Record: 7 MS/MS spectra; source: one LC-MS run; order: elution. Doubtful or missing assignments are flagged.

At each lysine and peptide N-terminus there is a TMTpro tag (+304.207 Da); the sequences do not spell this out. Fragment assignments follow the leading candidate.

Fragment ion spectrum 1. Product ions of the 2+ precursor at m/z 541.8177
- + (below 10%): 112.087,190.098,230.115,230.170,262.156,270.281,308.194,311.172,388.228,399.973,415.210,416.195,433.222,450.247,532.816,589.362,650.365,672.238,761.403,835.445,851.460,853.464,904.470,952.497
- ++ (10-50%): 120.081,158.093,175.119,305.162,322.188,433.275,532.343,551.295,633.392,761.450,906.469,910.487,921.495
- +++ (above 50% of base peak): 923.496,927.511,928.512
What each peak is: {"b1": 433.275, "y1": 175.119, "y2-NH3": 305.162, "y1-NH3": 158.093, "b5": 761.450, "b3": 633.392, "imm F": 120.081, "y2": 322.188, "y6": 650.365, "y4": 450.247, "imm R-NH3": 112.087, "parent-H2O 2+": 532.816, "y4-NH3": 433.222}
Rank 1: QISAGFR, probability 0.35

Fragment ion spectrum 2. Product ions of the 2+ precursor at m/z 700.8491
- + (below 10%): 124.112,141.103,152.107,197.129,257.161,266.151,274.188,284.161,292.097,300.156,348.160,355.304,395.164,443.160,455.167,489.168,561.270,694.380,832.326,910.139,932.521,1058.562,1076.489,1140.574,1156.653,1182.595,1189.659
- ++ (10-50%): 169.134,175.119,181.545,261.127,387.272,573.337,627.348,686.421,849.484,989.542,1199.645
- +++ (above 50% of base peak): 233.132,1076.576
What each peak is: no ion series assigned
Rank 1: not identified

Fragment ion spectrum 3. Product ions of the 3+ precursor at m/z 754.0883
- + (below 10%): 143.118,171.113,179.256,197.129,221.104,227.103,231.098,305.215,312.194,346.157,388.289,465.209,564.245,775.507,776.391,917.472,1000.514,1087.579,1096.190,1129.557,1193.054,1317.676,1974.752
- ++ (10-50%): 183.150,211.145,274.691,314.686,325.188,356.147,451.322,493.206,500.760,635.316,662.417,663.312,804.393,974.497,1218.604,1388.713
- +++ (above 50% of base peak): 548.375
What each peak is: no ion series assigned
Rank 1: no confident match

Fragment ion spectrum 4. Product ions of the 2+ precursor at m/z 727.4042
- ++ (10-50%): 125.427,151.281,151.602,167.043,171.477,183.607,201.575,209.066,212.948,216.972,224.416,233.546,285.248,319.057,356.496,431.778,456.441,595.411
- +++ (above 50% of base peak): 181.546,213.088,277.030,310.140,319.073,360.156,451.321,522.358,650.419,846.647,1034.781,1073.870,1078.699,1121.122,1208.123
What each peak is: no ion series assigned
Rank 1: no reliable match

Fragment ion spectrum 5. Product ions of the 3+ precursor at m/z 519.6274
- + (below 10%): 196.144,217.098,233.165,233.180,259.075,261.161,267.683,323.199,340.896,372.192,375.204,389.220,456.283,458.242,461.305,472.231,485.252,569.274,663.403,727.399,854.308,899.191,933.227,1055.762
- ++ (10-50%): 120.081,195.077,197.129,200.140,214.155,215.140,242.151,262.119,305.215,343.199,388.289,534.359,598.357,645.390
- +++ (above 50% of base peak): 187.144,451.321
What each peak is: no ion series assigned
Rank 1: not identified

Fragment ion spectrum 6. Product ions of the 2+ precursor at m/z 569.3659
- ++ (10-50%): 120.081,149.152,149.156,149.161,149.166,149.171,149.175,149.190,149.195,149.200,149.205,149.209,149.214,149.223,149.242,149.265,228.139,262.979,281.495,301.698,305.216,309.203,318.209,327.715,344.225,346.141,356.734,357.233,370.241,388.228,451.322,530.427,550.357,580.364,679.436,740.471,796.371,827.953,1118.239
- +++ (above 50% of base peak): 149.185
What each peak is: no ion series assigned
Rank 1: unknown

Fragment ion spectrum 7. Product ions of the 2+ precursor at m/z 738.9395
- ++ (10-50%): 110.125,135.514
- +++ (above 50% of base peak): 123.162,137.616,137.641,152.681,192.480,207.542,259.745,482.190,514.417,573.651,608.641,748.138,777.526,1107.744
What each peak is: no ion series assigned
Rank 1: unknown

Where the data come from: Taxon: Mus musculus. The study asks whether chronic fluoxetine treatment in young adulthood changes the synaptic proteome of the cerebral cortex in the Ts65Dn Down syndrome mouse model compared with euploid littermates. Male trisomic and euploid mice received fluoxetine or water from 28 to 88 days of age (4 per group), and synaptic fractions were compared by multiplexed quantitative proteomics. Experimental condition: strain: Ts65Dn x B6C3F1 offspring; material: cerebral cortex synaptic fraction; extract: Triton-insoluble synaptic fraction. Digestion of the proteins employed trypsin. For these measurements the instrument was Orbitrap Fusion.